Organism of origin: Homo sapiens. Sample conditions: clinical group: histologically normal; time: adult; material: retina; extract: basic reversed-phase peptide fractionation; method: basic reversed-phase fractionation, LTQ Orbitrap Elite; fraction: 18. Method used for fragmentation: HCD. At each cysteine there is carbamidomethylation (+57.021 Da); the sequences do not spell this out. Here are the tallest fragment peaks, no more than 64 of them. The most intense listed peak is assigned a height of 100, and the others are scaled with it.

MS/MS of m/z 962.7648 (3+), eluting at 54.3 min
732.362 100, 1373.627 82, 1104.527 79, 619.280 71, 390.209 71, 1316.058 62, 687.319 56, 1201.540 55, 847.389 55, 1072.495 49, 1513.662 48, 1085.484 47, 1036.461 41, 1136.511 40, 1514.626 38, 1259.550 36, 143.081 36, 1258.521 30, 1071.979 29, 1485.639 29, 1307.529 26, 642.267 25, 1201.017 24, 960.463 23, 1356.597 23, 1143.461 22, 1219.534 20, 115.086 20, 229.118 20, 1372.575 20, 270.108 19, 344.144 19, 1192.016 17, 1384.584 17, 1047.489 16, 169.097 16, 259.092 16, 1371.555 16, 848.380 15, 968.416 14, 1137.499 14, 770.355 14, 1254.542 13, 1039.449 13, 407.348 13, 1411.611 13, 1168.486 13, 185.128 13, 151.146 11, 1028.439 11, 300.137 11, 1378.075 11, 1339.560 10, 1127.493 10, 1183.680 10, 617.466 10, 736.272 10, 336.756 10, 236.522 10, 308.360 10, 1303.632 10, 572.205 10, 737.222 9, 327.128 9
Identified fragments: 390.209 y4, 619.280 y7 +GGD, 732.362 y8 +L, 847.389 y9 +D, 960.463 y10 +L, 1047.489 y11 +S, 1104.527 y12 +G, 1219.534 y13 +N[Deamidated], 1373.627 y15 +PG, 687.319 y15^2+, 1036.461 y22^2+, 1071.979 y23^2+ +A, 1136.511 y24^2+ +E, 1201.017 y25^2+ +E, 1316.058 y27^2+ +DD, 143.081 b2 +AA, 1085.484 b11, 1513.662 b15, 1356.597 b29^2+, 1201.540 y13-18, 1259.550 y14-17, 1485.639 y16-17, 1127.493 y24-18^2+, 1192.016 y25-18^2+, 1307.529 y27-17^2+, 115.086 a2, 169.097 internal-PA, 185.128 internal-AL, 229.118 internal-LD, 259.092 internal-EE, 270.108 internal-PGN[Deamidated], 300.137 internal-PAM, 327.128 internal-PGN[Deamidated]G, 344.144 internal-LDD
Putative peptide: AALDDEEAGGRPAMEPGN[Deamidated]GSLDLGGDSAGR (secure)
Molecular formula: C115H184N36O49S
Calculated mass: 2885.2734 Da
Mass error: -0.3 ppm
Explained intensity: 72%
Cleavages seen: 17 of 29
Measured neutral mass: 2885.273 Da
Order not fixed by the main ion series: G9-R11, P12-E15, P16-G17, G24-D26, S27-G29